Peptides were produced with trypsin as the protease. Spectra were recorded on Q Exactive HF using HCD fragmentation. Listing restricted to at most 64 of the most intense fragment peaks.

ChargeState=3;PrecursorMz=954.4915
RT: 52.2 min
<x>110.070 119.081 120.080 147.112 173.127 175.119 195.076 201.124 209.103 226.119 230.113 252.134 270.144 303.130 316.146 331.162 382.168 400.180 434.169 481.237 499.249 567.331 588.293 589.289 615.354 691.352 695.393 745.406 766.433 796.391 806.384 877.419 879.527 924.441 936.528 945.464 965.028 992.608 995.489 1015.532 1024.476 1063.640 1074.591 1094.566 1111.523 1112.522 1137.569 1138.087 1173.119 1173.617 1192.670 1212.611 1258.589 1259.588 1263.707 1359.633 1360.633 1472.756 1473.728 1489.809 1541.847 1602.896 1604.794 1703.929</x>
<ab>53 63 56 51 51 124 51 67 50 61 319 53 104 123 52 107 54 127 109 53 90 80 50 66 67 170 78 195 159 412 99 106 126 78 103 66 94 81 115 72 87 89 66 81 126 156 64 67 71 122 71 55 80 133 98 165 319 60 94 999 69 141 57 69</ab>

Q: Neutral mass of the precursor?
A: The value is 2860.453 Da, the product of (m/z − 1.00728) and 3.

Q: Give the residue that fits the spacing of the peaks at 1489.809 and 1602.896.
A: It works out to 113.087, which fits leucine or isoleucine (L/I) (residue mass 113.084).

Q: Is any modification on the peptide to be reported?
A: Modifications to report: none.

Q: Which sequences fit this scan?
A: TQTSVASEEGPATLPEAEALLAQHAALR
P(correct): 99%

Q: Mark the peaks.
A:
110.070  imm(H)
175.119  y1
209.103  internal HA
226.119  internal GPA
230.113  b2
252.134  internal PAT-H2O
270.144  internal PAT
331.162  b3
400.180  b4-H2O
499.249  b5-H2O
567.331  y5
588.293  b6
695.393  y6
745.406  y14++
766.433  y7
879.527  y8
936.528  y18++
965.028  y19++
992.608  y9
1063.640  y10
1137.569  y22++
1173.119  y23++
1173.617  y23++ iso1
1192.670  y11
1259.588  b13
1263.707  y12
1472.756  y14-NH3
1489.809  y14
1602.896  y15
1703.929  y16

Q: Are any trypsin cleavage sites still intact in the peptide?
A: Count: 0.

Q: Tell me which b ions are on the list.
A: b2, b3, b6 and b13.

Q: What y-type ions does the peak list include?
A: y1, y5, y6, y7, y8, y9, y10, y11, y12, y14, y15, y16, y18, y19, y22 and y23.

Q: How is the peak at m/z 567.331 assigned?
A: The signal at m/z 567.331 corresponds to y5, namely the last 5 residues (HAALR), charge 1+.